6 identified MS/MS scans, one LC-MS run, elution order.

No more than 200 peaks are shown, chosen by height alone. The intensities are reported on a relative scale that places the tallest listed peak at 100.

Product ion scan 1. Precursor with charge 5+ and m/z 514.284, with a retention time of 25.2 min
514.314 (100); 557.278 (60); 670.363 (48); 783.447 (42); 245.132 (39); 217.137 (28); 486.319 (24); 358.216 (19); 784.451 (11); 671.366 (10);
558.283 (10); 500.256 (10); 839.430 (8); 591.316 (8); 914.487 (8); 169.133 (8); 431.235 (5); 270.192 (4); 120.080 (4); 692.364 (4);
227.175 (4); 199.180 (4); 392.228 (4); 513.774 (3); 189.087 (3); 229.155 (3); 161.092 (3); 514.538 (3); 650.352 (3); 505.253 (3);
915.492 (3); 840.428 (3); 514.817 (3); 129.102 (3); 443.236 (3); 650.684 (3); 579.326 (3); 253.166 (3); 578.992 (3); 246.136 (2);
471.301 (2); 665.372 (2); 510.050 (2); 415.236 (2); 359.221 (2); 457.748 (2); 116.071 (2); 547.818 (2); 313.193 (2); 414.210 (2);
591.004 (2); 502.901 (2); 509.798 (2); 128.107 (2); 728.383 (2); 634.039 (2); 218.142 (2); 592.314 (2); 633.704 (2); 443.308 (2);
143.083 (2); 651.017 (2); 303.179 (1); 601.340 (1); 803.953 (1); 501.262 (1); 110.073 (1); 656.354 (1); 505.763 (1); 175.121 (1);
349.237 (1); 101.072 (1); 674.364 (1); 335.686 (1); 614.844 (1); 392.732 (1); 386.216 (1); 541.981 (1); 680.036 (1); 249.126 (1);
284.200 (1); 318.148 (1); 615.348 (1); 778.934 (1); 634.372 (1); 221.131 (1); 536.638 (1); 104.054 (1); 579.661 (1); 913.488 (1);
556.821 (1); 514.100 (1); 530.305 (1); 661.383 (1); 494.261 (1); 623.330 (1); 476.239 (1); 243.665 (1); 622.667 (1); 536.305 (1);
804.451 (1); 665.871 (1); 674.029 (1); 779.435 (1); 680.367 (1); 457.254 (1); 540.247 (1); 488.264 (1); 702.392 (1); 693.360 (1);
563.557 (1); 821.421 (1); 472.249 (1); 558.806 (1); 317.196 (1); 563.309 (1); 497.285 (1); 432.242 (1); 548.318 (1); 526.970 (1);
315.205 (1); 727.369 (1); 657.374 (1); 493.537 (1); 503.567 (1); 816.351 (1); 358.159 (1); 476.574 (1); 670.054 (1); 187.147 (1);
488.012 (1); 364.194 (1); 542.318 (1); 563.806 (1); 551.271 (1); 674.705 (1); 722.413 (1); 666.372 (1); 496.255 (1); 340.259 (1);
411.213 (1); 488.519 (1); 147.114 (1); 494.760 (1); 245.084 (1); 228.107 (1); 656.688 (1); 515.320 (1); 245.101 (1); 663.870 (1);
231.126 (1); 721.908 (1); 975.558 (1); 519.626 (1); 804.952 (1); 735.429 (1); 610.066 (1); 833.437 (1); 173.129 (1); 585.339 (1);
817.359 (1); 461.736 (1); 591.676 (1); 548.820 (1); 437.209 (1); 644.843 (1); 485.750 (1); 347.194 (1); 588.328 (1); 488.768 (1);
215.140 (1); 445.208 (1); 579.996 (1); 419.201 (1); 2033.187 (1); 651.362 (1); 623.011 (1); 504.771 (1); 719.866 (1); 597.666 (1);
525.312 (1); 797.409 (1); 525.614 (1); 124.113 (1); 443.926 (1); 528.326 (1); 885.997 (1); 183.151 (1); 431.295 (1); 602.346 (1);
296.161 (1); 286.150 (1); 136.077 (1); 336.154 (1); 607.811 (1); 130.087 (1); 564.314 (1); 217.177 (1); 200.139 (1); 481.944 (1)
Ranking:
1) IRPFFVSKHPLFHQMTAVQQR (prob. 0.90)
Fragment assignments:
- Imm-Q, 101.072
- Imm-M, 104.054
- Imm-H, 110.073
- Imm-F, 120.080
- y1, 175.121
- b2-17, 253.166
- b2, 270.192
- y2-17, 286.150
- y2, 303.179
- b3-18, 349.237
- y3-17, 414.210
- b7-18^2, 415.236
- y3, 431.235
- y3 13C, 432.242
- y8-18^2, 472.249
- b4-17, 497.285
- y4, 530.305
- b13^3, 536.305
- b13^3 13C, 536.638
- b9-18^2, 547.818
- b9-18^2 13C, 548.318
- b9-18^2 13C2, 548.820
- b9^2, 556.821
- b14^3, 578.992
- b14^3 13C, 579.326
- b14^3 13C2, 579.661
- b14^3 13C3, 579.996
- y5, 601.340
- y5 13C, 602.346
- b15^3, 622.667
- b16^3, 656.354
- b16^3 13C, 656.688
- b5, 661.383
- b17^3, 680.036
- b17^3 13C, 680.367
- y6, 702.392
- y12-17^2, 719.866
- y12^2, 728.383
- b12^2, 735.429
- b13^2, 803.953
- b13^2 13C, 804.451
- b13^2 13C2, 804.952
- y7, 833.437

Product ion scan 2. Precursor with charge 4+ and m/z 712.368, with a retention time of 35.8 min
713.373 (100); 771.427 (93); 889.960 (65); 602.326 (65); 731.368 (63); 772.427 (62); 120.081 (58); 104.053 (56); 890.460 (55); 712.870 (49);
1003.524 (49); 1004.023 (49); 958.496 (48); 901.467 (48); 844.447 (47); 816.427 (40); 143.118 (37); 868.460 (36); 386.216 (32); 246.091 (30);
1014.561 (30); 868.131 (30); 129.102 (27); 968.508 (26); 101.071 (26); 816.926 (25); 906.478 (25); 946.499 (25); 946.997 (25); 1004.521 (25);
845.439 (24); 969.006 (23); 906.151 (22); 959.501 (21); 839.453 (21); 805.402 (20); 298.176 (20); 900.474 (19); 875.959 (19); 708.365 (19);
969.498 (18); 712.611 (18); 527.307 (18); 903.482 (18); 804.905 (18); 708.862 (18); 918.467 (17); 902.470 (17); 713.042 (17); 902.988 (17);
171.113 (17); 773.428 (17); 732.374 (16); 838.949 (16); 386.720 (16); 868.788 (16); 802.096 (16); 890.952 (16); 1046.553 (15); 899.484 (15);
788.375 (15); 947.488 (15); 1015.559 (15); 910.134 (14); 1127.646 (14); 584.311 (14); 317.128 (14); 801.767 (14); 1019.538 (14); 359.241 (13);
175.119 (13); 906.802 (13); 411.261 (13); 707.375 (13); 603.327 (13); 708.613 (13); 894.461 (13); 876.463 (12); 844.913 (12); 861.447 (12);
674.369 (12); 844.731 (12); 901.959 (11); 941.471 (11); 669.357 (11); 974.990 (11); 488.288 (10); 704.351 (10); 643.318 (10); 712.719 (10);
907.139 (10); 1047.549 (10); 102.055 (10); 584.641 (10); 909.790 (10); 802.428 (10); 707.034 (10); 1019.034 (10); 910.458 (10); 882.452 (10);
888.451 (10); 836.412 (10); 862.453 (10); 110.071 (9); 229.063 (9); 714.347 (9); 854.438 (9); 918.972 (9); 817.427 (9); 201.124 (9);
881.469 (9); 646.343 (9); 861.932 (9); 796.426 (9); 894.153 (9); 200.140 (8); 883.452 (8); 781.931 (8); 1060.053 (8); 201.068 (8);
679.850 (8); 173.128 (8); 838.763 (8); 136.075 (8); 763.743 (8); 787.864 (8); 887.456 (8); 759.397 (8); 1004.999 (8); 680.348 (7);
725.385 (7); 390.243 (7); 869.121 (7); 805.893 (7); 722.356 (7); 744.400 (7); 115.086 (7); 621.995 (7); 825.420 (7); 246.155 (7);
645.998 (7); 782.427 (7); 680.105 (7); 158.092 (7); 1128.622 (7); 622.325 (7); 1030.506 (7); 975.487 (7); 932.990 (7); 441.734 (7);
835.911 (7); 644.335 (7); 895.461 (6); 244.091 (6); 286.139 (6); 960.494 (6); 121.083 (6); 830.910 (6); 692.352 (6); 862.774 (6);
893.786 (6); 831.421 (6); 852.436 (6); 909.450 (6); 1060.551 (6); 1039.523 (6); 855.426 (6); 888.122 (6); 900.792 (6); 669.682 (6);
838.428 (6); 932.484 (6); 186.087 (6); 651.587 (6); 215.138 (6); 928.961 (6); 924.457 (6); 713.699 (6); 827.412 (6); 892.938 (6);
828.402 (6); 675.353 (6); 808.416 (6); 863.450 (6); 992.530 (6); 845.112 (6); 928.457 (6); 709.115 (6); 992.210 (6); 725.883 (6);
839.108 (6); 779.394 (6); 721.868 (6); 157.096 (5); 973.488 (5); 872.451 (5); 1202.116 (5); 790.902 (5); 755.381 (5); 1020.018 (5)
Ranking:
1) MNAQDELKIRDMEILFQPFHSRK (prob. 0.90)
Fragment assignments:
- Imm-Q, 101.071
- Imm-E, 102.055
- Imm-M, 104.053
- Imm-H, 110.071
- Imm-F, 120.081
- Imm-F 13C, 121.083
- y1-18, 129.102
- b2-17, 229.063
- b2, 246.091
- b3, 317.128
- y6^2, 386.216
- y6^2 13C, 386.720
- y3, 390.243
- y7-17^2, 441.734
- y4, 527.307
- y5, 674.369
- b12-18^2, 714.347
- y6, 771.427
- y6 13C, 772.427
- y6 13C2, 773.428
- b13^2, 787.864
- y7-18, 881.469
- y7-17, 882.452
- y7-17 13C, 883.452
- y7, 899.484
- b22^3, 900.792
- y8, 1046.553
- y8 13C, 1047.549

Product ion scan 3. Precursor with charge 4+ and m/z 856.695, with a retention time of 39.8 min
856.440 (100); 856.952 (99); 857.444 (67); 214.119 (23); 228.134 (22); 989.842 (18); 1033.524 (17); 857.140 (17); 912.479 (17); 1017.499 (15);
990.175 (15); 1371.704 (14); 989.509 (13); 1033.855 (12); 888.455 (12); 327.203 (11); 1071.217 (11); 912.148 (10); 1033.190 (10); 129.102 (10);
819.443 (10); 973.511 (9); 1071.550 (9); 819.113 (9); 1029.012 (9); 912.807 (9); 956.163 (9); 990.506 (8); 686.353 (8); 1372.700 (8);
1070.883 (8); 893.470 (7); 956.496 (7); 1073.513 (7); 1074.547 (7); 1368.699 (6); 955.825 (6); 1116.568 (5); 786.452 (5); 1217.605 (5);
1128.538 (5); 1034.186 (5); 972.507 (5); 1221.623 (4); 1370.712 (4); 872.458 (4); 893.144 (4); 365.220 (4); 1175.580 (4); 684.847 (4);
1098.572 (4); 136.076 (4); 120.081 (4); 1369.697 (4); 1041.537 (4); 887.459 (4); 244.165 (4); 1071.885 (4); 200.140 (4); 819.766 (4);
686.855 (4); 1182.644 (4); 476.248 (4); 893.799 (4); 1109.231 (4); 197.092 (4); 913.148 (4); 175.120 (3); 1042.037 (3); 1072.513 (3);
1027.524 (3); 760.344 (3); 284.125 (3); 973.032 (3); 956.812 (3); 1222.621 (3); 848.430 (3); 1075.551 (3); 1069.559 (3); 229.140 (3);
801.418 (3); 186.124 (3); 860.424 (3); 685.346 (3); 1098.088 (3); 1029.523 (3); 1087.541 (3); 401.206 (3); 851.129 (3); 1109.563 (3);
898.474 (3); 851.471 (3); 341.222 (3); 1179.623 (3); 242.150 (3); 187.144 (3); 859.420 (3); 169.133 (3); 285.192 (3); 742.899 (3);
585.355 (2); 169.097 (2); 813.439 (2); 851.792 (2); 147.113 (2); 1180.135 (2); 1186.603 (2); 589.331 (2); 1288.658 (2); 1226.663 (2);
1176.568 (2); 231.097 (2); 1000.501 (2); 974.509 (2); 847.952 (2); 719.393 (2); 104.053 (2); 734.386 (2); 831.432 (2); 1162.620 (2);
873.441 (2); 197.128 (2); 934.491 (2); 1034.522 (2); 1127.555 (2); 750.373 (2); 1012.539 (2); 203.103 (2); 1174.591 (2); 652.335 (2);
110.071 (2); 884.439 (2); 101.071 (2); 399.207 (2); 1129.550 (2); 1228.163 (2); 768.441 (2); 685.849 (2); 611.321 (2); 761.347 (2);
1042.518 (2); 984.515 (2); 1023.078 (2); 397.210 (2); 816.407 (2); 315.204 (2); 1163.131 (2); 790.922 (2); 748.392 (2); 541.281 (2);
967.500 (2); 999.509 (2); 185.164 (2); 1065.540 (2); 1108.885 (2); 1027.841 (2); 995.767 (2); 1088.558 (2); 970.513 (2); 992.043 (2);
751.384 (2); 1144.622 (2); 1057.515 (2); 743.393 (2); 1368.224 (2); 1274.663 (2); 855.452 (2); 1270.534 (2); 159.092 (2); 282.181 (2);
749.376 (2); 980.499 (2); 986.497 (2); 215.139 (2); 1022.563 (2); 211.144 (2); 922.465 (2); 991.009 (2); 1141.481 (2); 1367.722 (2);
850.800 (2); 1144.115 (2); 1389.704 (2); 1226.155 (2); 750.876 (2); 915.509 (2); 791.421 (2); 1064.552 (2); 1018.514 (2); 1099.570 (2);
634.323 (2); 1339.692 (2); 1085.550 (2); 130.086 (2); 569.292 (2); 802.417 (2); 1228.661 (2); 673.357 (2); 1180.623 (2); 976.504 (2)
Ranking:
1) VNLMTMGPEGAKITNASQLVFFTTATDRNPAK (prob. 0.99)
Fragment assignments:
- Imm-Q, 101.071
- Imm-M, 104.053
- Imm-F, 120.081
- y1-18, 129.102
- y1-17, 130.086
- y1, 147.113
- a2, 186.124
- b2-17, 197.092
- y2-18, 200.140
- b2, 214.119
- int(GPE), 284.125
- y3, 315.204
- b3, 327.203
- b5-18, 541.281
- y5, 585.355
- y11^2, 611.321
- y12^2, 684.847
- y12^2 13C, 685.346
- y12^2 13C2, 685.849
- y13^2, 734.386
- y14^2, 790.922
- y14^2 13C, 791.421
- y7, 801.418
- y7 13C, 802.417
- y8, 872.458
- y25^3, 893.144
- y16^2, 898.474
- y26^3, 912.148
- y26^3 13C, 912.479
- y26^3 13C2, 912.807
- y26^3 13C3, 913.148
- b18^2, 922.465
- y27^3, 955.825
- y27^3 13C, 956.163
- y27^3 13C2, 956.496
- y9, 973.511
- y9 13C, 974.509
- y28^3, 989.509
- y28^3 13C, 989.842
- y28^3 13C2, 990.175
- y28^3 13C3, 990.506
- y29^3, 1033.190
- y29^3 13C, 1033.524
- y29^3 13C2, 1033.855
- y29^3 13C3, 1034.186
- y19^2, 1041.537
- y19^2 13C, 1042.037
- y10-17, 1057.515
- y30^3, 1070.883
- y30^3 13C, 1071.217
- y30^3 13C2, 1071.550
- y30^3 13C3, 1071.885
- y10, 1074.547
- y10 13C, 1075.551
- y20^2, 1098.088
- y31^3, 1108.885
- b23-17^2, 1217.605
- y11, 1221.623
- y11 13C, 1222.621
- y23^2, 1226.155
- y23^2 13C, 1226.663
- y26^2, 1367.722
- y26^2 13C, 1368.224
- y12, 1368.699
- y12 13C, 1369.697
- y12 13C2, 1370.712
Likely interfering peptide: LNIPVCVLVDTNADPK [z=2] - b2 228.134, y2 244.165, b3 341.222, y7 760.344, y8 859.420, y9 972.507

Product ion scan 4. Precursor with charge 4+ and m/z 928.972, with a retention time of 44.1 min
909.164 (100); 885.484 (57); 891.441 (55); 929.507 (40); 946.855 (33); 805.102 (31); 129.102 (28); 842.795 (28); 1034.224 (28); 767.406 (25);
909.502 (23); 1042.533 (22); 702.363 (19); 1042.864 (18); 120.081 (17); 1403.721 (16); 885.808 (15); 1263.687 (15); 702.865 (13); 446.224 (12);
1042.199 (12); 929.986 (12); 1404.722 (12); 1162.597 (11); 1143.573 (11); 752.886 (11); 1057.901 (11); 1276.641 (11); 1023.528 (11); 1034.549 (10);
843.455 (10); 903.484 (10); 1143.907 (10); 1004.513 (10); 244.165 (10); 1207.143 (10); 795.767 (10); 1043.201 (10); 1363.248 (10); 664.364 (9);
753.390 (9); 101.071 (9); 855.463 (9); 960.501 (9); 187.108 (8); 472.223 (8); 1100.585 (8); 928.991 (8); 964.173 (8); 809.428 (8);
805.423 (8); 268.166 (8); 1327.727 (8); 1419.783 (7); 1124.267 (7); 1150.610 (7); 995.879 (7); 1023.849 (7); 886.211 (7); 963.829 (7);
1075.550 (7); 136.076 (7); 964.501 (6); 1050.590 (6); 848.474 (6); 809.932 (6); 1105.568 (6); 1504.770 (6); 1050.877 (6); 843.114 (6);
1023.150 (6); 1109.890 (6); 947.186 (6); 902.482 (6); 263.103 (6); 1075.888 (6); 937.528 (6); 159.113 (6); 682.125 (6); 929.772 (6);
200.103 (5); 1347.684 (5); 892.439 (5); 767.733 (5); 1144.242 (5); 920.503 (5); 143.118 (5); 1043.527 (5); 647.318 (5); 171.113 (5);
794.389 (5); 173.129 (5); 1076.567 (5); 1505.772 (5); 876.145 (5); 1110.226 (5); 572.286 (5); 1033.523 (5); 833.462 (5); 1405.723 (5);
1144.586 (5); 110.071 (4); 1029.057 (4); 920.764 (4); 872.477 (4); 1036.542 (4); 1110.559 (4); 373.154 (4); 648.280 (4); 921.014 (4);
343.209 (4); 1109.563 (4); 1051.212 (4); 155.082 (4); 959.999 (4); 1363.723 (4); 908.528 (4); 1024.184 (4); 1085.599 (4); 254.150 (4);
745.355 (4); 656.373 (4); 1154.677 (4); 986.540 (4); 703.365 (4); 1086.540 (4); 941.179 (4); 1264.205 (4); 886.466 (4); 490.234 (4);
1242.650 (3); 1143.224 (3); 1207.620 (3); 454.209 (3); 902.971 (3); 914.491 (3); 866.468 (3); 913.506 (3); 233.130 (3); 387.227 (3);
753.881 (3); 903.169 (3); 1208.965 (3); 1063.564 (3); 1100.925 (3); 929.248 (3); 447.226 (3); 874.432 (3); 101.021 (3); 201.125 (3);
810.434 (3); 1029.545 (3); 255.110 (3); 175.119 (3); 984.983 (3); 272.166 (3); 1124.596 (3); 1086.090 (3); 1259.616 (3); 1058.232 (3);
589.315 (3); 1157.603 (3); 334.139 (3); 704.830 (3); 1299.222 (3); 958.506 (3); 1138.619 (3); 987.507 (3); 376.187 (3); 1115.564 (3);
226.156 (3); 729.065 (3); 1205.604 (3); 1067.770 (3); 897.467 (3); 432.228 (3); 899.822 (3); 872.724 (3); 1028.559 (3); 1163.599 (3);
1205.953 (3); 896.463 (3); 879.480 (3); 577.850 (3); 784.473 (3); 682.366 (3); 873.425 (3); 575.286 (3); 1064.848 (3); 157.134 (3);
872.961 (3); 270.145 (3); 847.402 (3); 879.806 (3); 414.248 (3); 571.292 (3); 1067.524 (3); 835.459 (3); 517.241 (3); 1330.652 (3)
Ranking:
1) VSVTCVGPENRITQYFDSVITPETYEKELAPAR (prob. 0.90)
Fragment assignments:
- Imm-Q, 101.071
- Imm-F, 120.081
- Imm-Y, 136.076
- a2, 159.113
- y1, 175.119
- b2, 187.108
- b3-18, 268.166
- y3, 343.209
- b4, 387.227
- y4, 414.248
- b5-18, 472.223
- b5, 490.234
- b6-18, 571.292
- y10^2, 589.315
- y6, 656.373
- y12^2, 702.363
- y12^2 13C, 702.865
- y12^2 13C2, 703.365
- y13^2, 752.886
- y13^2 13C, 753.390
- y7, 784.473
- y14^2, 809.428
- y14^2 13C, 809.932
- y14^2 13C2, 810.434
- y16^2, 902.482
- y8, 913.506
- y17^2, 959.999
- y17^2 13C, 960.501
- y18^2, 1033.523
- y27^3, 1042.199
- y27^3 13C, 1042.533
- y27^3 13C2, 1042.864
- y27^3 13C3, 1043.201
- y9, 1076.567
- y29^3, 1109.563
- y29^3 13C, 1109.890
- y29^3 13C2, 1110.226
- y29^3 13C3, 1110.559
- y30^3, 1143.224
- b23-18^2, 1259.616
- y12, 1403.721
- y12 13C, 1404.722
- y12 13C2, 1405.723
- y13, 1504.770
- y13 13C, 1505.772

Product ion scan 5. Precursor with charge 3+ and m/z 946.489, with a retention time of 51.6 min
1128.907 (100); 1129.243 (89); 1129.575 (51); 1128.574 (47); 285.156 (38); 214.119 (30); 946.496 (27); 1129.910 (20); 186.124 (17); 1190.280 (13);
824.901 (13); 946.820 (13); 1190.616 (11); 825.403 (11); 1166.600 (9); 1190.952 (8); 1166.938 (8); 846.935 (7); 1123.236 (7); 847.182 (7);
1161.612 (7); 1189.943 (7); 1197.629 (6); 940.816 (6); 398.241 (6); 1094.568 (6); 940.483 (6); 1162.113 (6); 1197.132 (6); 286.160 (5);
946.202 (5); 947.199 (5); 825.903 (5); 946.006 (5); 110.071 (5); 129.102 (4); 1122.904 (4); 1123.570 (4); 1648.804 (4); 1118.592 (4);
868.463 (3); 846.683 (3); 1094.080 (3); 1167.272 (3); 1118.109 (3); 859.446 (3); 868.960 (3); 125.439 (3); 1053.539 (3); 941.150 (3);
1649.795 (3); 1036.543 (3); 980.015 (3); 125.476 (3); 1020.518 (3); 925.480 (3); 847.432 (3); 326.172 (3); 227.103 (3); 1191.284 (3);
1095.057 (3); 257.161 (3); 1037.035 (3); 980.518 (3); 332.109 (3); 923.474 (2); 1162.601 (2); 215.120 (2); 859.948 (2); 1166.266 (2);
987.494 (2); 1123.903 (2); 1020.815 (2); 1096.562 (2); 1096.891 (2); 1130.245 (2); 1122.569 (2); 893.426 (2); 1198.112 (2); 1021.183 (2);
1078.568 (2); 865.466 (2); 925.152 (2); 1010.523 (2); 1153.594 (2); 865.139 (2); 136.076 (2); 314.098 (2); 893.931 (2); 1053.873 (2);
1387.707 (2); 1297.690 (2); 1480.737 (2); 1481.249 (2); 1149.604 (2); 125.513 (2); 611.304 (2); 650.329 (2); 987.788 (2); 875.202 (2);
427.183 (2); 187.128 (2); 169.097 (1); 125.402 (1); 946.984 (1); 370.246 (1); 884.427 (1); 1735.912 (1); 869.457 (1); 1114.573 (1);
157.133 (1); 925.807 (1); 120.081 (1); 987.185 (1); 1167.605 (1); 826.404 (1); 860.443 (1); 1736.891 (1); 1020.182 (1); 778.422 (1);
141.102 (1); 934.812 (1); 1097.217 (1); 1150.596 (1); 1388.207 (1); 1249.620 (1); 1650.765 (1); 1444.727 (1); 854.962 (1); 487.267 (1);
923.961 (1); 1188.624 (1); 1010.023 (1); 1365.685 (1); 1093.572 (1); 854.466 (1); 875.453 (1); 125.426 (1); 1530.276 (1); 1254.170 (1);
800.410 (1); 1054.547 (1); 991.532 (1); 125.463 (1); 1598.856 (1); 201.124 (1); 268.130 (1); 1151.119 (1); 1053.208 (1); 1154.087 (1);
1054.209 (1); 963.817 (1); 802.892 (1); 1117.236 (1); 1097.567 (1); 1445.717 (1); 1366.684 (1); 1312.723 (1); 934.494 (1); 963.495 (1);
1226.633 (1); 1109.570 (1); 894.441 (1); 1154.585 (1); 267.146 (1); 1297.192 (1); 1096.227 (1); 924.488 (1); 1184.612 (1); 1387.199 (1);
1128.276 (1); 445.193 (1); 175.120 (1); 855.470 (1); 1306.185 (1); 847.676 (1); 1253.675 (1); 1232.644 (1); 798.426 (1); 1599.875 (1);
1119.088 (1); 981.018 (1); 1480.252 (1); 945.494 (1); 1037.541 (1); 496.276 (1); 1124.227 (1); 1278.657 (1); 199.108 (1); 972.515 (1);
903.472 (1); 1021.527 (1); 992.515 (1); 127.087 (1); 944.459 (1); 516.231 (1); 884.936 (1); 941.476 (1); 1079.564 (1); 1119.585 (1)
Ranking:
1) EDSLASYILKILNGSEEMRKYSYK (prob. 0.90)
Fragment assignments:
- y1-18, 129.102
- Imm-Y, 136.076
- y3^2, 199.108
- b3-18, 314.098
- b3, 332.109
- b4-18, 427.183
- b4, 445.193
- b5, 516.231
- y13^2, 802.892
- y14^2, 859.446
- y14^2 13C, 859.948
- y14^2 13C2, 860.443
- y23^3, 903.472
- y15^2, 923.474
- parent-18^3, 940.483
- parent-18^3 13C, 940.816
- parent-18^3 13C2, 941.150
- y16^2, 980.015
- y16^2 13C, 980.518
- y16^2 13C2, 981.018
- y18-17^2, 1109.570
- y18^2, 1118.109
- y19^2, 1161.612
- y19^2 13C, 1162.113
- y20-17^2, 1188.624
- y20^2, 1197.132
- y20^2 13C, 1197.629
- y21^2, 1253.675
- y21^2 13C, 1254.170
- y22^2, 1297.192
- y22^2 13C, 1297.690
Likely interfering peptide: NVAIPEVVADYIGRLVNATHPGESEASGGVKYGASPR [z=4] - y1 175.120, b2 214.119, b3 285.156, b4 398.241, y5 487.267, y6 650.329, y7 778.422, y10 991.532, y11 1078.568, y12 1149.604, y14 1365.685, y17 1648.804

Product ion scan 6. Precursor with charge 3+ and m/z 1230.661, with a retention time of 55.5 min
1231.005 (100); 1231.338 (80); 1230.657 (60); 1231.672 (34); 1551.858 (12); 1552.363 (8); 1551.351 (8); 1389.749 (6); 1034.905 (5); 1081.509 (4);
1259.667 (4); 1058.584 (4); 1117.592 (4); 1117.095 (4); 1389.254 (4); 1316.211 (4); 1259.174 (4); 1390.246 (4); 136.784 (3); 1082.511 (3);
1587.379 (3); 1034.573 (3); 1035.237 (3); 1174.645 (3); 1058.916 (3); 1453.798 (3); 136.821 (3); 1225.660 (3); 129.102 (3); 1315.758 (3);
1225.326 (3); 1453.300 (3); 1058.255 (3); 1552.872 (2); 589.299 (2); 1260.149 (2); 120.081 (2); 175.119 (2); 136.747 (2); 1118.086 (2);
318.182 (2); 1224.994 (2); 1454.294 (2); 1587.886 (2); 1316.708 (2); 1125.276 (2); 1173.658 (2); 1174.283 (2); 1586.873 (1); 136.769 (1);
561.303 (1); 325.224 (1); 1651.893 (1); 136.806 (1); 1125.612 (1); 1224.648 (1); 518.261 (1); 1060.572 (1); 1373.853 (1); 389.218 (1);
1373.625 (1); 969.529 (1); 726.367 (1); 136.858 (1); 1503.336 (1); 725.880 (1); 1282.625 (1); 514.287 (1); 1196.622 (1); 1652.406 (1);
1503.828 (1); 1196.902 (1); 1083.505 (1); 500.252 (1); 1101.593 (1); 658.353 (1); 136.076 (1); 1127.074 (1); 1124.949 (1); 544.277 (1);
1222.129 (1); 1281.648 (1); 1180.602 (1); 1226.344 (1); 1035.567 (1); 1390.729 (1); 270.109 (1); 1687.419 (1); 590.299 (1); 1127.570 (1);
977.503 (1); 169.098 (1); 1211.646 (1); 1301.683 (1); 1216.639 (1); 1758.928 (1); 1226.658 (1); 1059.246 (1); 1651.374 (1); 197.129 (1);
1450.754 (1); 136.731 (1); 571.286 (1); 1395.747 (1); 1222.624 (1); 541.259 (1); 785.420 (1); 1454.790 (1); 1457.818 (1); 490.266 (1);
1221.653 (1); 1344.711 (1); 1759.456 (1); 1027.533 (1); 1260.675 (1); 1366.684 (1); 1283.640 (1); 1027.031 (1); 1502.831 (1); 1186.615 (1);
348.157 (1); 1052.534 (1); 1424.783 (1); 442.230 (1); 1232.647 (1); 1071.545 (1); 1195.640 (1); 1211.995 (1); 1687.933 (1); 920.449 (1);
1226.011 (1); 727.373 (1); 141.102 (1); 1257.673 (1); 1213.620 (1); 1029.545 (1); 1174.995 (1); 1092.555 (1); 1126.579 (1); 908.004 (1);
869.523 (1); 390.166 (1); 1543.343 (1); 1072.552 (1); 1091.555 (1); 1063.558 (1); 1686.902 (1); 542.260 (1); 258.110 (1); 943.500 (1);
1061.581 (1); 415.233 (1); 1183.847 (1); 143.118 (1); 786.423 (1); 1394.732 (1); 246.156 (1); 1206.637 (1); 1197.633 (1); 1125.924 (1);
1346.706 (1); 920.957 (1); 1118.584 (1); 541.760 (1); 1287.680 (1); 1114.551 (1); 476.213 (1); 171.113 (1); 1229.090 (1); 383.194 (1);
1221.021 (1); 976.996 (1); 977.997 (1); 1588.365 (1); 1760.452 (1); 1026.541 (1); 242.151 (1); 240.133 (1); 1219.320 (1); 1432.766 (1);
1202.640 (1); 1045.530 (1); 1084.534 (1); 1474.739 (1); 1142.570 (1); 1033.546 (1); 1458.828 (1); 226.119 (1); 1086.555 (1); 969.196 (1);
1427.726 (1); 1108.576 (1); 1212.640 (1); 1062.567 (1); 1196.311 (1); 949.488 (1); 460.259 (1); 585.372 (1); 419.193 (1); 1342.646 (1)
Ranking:
1) GLFAEAPVKFLGNLPYSAGGAILQNFLSRPSAVER (prob. 0.90)
Fragment assignments:
- Imm-F, 120.081
- Imm-Y, 136.076
- a2, 143.118
- b2, 171.113
- y1, 175.119
- int(GAI), 242.151
- b3, 318.182
- int(PVK), 325.224
- int(FAE), 348.157
- b4, 389.218
- int(FAEA), 419.193
- int(PYSAG), 476.213
- a5, 490.266
- b5-18, 500.252
- b5, 518.261
- y5-17, 544.277
- y5, 561.303
- b6-18, 571.286
- int(PVKFL), 585.372
- b6, 589.299
- b6 13C, 590.299
- y6, 658.353
- b8, 785.420
- b8 13C, 786.423
- y17^2, 908.004
- y18^2, 943.500
- b10, 1060.572
- b10 13C, 1061.581
- y21-17^2, 1108.576
- y21^2, 1117.095
- y21^2 13C, 1117.592
- y21^2 13C2, 1118.086
- y21^2 13C3, 1118.584
- y32^3, 1124.949
- y32^3 13C, 1125.276
- y32^3 13C2, 1125.612
- b11, 1173.658
- y23-18^2, 1221.653
- y23-17^2, 1222.129
- y23-17^2 13C, 1222.624
- parent-18^3, 1224.648
- y11-18, 1257.673
- y24^2, 1259.174
- y24^2 13C, 1259.667
- b13, 1344.711
- y26^2, 1389.254
- y26^2 13C, 1389.749
- y26^2 13C2, 1390.246
- y27^2, 1453.300
- y27^2 13C, 1453.798
- y27^2 13C2, 1454.294
- y27^2 13C3, 1454.790
- b14, 1457.818
- b14 13C, 1458.828
- y28^2, 1502.831
- y28^2 13C, 1503.336
- y28^2 13C2, 1503.828
- y29^2, 1551.351
- y29^2 13C, 1551.858
- y29^2 13C2, 1552.363
- y29^2 13C3, 1552.872
- y30^2, 1586.873
- y30^2 13C, 1587.379
- y30^2 13C2, 1587.886
- y31^2, 1651.374
- y32^2, 1686.902

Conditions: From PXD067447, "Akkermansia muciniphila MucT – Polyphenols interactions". Sample species: Akkermansia muciniphila ATCC BAA-835. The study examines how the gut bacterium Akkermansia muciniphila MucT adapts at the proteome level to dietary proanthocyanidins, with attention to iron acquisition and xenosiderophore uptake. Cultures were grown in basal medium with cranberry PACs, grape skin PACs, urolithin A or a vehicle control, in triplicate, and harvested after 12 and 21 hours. Conditions of this sample: strain: MucT (ATCC BAA-835); material: cells; medium: basal medium; treatment: vehicle control; time: 12 h. Protein digestion was performed with trypsin. The mass spectrometer used was Orbitrap Exploris 480, with HCD as the fragmentation method.